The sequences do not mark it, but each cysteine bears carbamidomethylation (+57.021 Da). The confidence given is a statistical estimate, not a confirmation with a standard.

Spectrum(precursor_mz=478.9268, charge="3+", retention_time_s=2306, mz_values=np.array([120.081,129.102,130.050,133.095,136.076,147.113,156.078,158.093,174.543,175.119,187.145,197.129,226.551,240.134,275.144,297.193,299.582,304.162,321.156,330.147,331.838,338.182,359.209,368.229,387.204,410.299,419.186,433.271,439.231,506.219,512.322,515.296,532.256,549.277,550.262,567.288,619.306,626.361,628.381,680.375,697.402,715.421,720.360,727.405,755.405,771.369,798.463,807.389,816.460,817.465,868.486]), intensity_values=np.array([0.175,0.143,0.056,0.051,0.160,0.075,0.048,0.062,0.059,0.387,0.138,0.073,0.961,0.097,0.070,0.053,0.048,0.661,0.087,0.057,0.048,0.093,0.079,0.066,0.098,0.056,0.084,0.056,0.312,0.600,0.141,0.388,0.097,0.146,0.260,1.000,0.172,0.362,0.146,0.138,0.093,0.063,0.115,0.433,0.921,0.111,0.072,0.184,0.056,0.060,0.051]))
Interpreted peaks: 120.081 = imm F, 158.093 = y1-NH3, 175.119 = y1, 240.134 = PAA internal, 297.193 = b3, 304.162 = y2, 368.229 = b4, 387.204 = PAAF internal, 419.186 = y3, 506.219 = y4, 515.296 = b5, 619.306 = y5, 628.381 = b6, 697.402 = b7-H2O, 715.421 = b7, 720.360 = y6, 798.463 = b8-H2O, 807.389 = y7, 816.460 = b8
Putative IDs:
1) KPAAFISTISDER [99%]
Modified residues: none; Formula: C63H103N17O21; Calculated monoisotopic mass: 1433.7514 Da; Neutral mass: 1433.759 Da; Order taken from the database: K1-A3

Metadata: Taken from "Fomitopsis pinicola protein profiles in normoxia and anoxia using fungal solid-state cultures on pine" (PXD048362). The biological material was derived from Fomitopsis pinicola. The enzyme used for digestion was trypsin. What were the spectra measured on? Orbitrap Exploris 480.